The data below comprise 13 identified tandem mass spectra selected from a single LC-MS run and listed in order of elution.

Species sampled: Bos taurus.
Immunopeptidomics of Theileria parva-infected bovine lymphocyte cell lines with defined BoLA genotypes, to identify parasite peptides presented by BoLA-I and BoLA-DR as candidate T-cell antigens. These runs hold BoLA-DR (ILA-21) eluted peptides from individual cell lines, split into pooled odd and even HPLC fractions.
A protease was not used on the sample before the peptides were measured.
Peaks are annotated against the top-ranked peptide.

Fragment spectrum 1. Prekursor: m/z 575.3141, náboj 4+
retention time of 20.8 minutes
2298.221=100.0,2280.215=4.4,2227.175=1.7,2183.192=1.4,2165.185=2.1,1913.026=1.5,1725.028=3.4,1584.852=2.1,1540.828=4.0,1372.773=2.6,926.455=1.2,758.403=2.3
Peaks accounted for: p 2298.221 | b14 1540.828 | y12 1372.773 | y7 758.403 | y14 1584.852 | b20 2165.185 | y20 2227.175 | y17 1913.026 | b9 926.455
Proposed peptide: AGEKAEKPDTKEKKPEAKKAD
Probability: 90%
Organism: Bos taurus | Order taken from the database: G2-K4, A5-K7, P8-D9, T10-K14, P15-A20

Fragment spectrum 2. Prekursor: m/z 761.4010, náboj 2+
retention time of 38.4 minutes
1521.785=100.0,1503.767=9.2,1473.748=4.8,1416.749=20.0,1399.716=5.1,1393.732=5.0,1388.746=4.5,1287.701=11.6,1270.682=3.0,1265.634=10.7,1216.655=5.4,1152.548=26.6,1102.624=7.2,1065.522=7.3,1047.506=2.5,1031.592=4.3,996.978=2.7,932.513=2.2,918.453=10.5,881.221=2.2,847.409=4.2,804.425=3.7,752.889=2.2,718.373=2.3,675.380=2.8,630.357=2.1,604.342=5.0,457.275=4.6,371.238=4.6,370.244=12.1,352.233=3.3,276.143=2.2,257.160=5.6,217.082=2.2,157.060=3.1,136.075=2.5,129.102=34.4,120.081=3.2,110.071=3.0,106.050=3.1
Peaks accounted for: p 1521.785 | y11 1152.548 | b14 1416.749 | b4 370.244 | b13 1287.701 | y12 1265.634 | y9 918.453 | y10 1065.522 | b11 1102.624 | b3 257.160 | b12 1216.655 | b14-17 1399.716 | y13 1393.732 | b6 604.342 | b5 457.275 | a14 1388.746 | b10 1031.592 | y8 847.409 | b8 804.425 | b4-18 352.233 | immonium F 120.081 | y1 106.050 | b13-17 1270.682 | b7 675.380 | y10-18 1047.506 | y7 718.373 | p-17(2+) 752.889 | y2-18 217.082 | b9 932.513
Proposed peptide: AGKISFAEKVANAES
Probability: 99%
Organism: Bos taurus | Order taken from the database: A1-G2

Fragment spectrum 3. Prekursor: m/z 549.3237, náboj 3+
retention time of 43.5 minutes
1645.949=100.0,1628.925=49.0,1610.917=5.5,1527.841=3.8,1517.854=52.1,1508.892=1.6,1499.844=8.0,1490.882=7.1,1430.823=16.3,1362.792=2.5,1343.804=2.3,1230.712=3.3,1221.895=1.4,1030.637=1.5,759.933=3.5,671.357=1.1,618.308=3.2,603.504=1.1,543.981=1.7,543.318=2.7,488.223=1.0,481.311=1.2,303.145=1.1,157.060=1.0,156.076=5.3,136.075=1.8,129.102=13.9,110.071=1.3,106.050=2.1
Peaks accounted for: p 1645.949 | y13 1517.854 | y12 1430.823 | y13-18 1499.844 | b13 1490.882 | y1 156.076 | y10 1230.712 | p-18(3+) 543.318 | b12 1343.804 | b9 1030.637 | immonium H 110.071 | y2 303.145 | y4 488.223
Proposed peptide: KSSLVLRFVKGQFH
Probability: 99%
Order taken from the database: S3-L4, V5-V9, G11-Q12

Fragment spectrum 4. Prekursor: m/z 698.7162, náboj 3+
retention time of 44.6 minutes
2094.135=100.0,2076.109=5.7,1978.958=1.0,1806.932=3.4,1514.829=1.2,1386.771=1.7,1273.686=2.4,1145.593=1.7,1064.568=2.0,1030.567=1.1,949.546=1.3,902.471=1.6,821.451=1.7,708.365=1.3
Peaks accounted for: p 2094.135 | b15 1806.932 | b11 1273.686 | y8 1064.568 | y6 821.451 | b12 1386.771 | b10 1145.593 | b8 902.471 | y7 949.546 | y5 708.365 | b13 1514.829 | b9 1030.567
Proposed peptide: PSDRVYALKDKLQYELR
Probability: 90%
Organism: Bos taurus | Order taken from the database: P1-L8, Y14-E15, L16-R17

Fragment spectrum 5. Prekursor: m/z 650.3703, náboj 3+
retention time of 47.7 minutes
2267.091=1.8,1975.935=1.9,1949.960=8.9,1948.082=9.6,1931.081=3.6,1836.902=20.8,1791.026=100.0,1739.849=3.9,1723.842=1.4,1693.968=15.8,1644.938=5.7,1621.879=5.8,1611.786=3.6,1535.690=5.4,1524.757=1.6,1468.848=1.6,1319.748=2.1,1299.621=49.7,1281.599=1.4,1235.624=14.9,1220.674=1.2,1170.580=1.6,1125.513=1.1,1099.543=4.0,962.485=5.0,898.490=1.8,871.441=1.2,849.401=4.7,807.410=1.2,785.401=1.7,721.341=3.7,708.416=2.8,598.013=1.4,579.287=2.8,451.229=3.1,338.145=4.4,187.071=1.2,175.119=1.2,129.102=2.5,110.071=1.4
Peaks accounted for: y16 1791.026 | y15 1693.968 | y6 708.416 | y13 1468.848 | immonium H 110.071 | y1 175.119
Proposed peptide: GTPPQFSSVKVIHVISPR
Probability: 90%
Organism: Bos taurus | Order taken from the database: G1-T2, P4-Q5, F6-I12, H13-P17

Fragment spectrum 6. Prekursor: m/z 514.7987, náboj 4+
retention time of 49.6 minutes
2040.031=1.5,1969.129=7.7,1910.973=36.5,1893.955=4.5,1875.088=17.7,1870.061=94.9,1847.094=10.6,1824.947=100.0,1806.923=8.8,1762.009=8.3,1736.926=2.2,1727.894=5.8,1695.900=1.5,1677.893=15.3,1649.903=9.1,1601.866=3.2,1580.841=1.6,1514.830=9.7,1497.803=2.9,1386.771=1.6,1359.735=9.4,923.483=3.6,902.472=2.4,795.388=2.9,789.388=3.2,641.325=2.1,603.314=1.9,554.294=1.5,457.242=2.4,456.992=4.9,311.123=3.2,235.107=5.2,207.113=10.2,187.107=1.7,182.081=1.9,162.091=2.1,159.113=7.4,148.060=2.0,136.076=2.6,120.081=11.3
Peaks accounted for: y15 1870.061 | b16 1875.088 | a16 1847.094 | y11 1359.735 | b15 1762.009 | y16 1969.129 | a2 159.113 | immonium Y 136.076 | y1 182.081 | b2 187.107
Proposed peptide: SVLRIQPLRVQRDEAIY
Probability: 90%
Organism: Bos taurus | Order taken from the database: L3-Q6, P7-A15
Another precursor seems to contribute: FSPSDRVYALKDKLQYE/4 at m/z 515.52, with y1 148.060 | b2 235.107 | y2 311.123 | b7 789.388 | y6 795.388 | y7 923.483 | y14 1727.894 | y15 1824.947

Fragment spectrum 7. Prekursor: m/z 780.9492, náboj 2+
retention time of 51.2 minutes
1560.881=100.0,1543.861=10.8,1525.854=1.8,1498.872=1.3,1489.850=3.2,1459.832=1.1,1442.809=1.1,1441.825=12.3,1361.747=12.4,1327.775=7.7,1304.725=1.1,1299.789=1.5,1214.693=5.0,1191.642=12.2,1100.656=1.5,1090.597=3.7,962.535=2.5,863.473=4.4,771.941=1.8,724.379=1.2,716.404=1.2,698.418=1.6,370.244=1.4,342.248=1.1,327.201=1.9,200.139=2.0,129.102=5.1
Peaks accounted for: p 1560.881 | y12 1361.747 | b13 1441.825 | y10 1191.642 | b12 1327.775 | b11 1214.693 | y7 863.473 | y9 1090.597 | y13 1489.850 | y8 962.535 | b2 200.139 | int. VNL 327.201 | p-18(2+) 771.941 | b7 698.418 | b10 1100.656 | a12 1299.789 | b4 370.244 | y6 716.404 | y11 1304.725 | a4 342.248
Proposed peptide: AKGITQVFRVNLNT
Probability: 99%
Order taken from the database: R9-V10

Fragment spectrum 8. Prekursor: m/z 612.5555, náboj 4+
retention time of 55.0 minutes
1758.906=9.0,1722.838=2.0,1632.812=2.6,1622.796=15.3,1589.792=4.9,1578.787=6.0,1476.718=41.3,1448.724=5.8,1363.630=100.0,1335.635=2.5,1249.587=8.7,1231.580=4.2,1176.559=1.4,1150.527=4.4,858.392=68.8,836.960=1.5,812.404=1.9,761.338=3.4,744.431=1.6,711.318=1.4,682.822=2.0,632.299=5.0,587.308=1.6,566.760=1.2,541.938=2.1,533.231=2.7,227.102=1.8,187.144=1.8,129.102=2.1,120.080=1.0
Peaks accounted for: b12 1363.630 | y7 858.392 | b13 1476.718 | b11 1249.587 | a13 1448.724 | y5 632.299 | b14 1589.792 | b10 1150.527 | b11-18 1231.580 | y6 761.338 | y4 533.231 | a12 1335.635 | int. PE 227.102 | b10-18(2+) 566.760 | immonium F 120.080
Proposed peptide: STDYHARFATVNILPEVENDR
Probability: 90%
Organism: Bos taurus | Order taken from the database: S1-T10, E18-R21

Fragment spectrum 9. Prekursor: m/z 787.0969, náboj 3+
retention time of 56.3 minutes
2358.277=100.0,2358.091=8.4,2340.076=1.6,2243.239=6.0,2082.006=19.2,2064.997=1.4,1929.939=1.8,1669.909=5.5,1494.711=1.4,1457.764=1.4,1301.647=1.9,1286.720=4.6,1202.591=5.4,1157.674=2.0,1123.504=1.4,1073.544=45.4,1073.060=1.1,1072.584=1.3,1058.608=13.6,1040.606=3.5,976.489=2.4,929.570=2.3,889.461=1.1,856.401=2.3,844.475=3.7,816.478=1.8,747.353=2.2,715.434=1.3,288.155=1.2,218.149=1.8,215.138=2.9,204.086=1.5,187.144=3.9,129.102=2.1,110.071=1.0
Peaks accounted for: y10 1073.544 | b10 1058.608 | y11 1202.591 | b12 1286.720 | a2 187.144 | b10-18 1040.606 | b2 215.138 | y9 976.489 | b9 929.570 | b11 1157.674 | y12 1301.647 | b8 816.478 | y2 218.149 | b7 715.434 | y8 889.461 | y20(2+) 1073.060
Proposed peptide: TLTGKTITLEVEPSDTIENVKA
Probability: 90%
Order taken from the database: T1-L2, T3-I7, D15-V20, K21-A22

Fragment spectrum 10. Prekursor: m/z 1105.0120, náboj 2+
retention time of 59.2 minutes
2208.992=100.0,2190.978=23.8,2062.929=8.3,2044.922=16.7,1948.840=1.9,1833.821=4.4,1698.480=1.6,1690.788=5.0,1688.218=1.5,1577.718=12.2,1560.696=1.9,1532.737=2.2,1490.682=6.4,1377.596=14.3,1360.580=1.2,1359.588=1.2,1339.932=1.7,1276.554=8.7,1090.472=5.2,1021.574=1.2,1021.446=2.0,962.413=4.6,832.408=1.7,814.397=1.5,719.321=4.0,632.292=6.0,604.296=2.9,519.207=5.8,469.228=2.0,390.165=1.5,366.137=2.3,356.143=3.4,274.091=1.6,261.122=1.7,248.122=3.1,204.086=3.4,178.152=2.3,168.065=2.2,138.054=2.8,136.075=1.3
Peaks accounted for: p 2208.992 | b17-18 2044.922 | y11 1377.596 | y13 1577.718 | y10 1276.554 | b17 2062.929 | y12 1490.682 | b5 632.292 | b4 519.207 | y9 1090.472 | y14 1690.788 | y8 962.413 | b15 1833.821 | b6 719.321 | int. PEE 356.143 | y2 248.122 | a5 604.296 | b12 1532.737 | int. PEEI 469.228 | y13-17 1560.696 | b7 832.408 | b2 261.122 | b7-18 814.397 | b3 390.165 | immonium Y 136.075 | y11-17 1360.580 | y11-18 1359.588
Proposed peptide: YPEEISLTWQREGEDQTQ
Probability: 99%
Order taken from the database: Y1-P2, R11-E12, G13-D15

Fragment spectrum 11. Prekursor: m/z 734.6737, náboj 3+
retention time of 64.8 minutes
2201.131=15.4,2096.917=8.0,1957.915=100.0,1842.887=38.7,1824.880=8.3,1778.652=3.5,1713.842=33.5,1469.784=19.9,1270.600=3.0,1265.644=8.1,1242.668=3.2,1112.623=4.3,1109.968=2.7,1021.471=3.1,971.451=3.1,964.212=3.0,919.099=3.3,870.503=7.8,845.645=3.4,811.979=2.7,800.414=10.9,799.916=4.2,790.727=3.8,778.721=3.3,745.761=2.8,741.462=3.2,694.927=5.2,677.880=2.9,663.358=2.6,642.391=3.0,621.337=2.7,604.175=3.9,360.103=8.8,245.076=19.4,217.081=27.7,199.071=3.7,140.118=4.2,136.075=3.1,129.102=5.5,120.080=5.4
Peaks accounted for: y16 1957.915 | y15 1842.887 | y14 1713.842 | a2 217.081 | y12 1469.784 | b2 245.076 | b3 360.103 | y15-18 1824.880 | y7 870.503 | y9 1112.623 | y13(2+) 799.916 | b5 604.175 | y6 741.462 | y5 642.391 | y11(2+) 677.880 | y10(2+) 621.337
Proposed peptide: DEDEDEDLEELEVLERKP
Probability: 99%
Organism: Bos taurus | Order taken from the database: D1-E2, E10-L11, L14-P18

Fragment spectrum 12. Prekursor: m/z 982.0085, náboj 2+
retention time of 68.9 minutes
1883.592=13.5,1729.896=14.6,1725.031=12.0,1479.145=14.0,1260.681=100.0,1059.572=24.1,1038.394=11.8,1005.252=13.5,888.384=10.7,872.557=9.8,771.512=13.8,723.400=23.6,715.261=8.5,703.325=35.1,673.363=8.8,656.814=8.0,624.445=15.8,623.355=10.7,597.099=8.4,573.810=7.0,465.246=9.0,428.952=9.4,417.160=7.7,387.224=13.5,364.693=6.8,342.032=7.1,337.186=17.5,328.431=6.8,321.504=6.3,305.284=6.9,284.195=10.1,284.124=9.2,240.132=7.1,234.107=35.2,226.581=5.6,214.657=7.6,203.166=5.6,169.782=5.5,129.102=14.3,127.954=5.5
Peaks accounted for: b12 1260.681 | y2 234.107 | y7 703.325 | b6 624.445 | b17 1729.896 | b7 771.512 | b3 284.195 | b8 872.557 | int. ADP 284.124
Proposed peptide: VALLKVFTDSADPEGSVSQ
Probability: 90%
Organism: Bos taurus | Order taken from the database: V1-L3, L4-V6, D9-D12, P13-V17, S18-Q19

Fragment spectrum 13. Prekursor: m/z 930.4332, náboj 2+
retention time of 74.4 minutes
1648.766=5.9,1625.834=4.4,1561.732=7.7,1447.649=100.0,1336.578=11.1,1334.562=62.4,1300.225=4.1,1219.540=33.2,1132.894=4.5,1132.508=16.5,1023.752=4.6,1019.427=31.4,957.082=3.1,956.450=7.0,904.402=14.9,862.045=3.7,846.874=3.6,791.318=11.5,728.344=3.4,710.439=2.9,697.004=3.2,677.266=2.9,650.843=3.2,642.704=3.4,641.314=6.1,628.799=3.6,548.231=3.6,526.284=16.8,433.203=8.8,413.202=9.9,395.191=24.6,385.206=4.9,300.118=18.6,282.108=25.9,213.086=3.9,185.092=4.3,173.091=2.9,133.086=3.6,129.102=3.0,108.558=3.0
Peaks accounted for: y12 1447.649 | y11 1334.562 | y10 1219.540 | y8 1019.427 | b3-18 282.108 | b4-18 395.191 | b3 300.118 | b5 526.284 | y9 1132.508 | y7 904.402 | y6 791.318 | b4 413.202 | y3 433.203 | b9 956.450 | b6 641.314 | a4 385.206 | a2 185.092 | b2 213.086 | y4 548.231 | b7 728.344 | y5 677.266
Proposed peptide: DPSILDSLDLNEDERE
Probability: 99%
Organism: Bos taurus | Order taken from the database: D1-P2, E14-E16